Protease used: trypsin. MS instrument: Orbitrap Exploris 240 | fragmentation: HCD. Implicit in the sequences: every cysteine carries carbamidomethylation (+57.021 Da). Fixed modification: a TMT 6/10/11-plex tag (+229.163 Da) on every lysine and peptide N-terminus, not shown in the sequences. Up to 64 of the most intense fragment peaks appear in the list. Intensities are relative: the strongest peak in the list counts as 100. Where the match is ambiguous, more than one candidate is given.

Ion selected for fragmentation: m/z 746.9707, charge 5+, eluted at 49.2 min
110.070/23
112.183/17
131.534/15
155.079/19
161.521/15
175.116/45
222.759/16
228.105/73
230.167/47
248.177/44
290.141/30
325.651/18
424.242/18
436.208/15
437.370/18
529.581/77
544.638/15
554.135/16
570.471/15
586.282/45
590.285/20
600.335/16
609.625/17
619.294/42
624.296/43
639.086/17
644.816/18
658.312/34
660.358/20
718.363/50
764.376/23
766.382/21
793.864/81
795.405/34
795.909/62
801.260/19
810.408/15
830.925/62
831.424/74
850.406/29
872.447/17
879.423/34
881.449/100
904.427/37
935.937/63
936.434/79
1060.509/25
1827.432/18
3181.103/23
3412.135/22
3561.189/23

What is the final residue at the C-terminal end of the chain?
Residue: arginine (R).

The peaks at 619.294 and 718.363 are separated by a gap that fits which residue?
With a residue mass of 99.068, valine (V) matches the gap of 99.069.

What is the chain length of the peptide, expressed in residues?
A total of 32 residues.

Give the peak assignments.
H immonium 110.070, internal GP 155.079, y1 175.116, whole tag 230.167, y2 290.141, b2 424.242, b13 3+ 529.581, b15 3+ 586.282, y5 619.294, b16 3+ 624.296, b10 2+ 658.312, y6 718.363, b6 764.376, b13 2+ 793.864, y13 2+ 795.405, y13 2+ isotope 795.909, y14 2+ 830.925, y14 2+ isotope 831.424, b14 2+ 850.406, y15-H2O 2+ 872.447, y15 2+ 881.449, y8 904.427, b16 2+ 935.937, b16 2+ isotope 936.434, y10 1060.509

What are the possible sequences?
HGGPADEERHVGDLGNVTAGKDGVAN[Deamidated]VSIEDR (confidence 0.98)

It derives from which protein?
Superoxide dismutase [Cu-Zn] (Sod1, P08228), residues 72 to 103.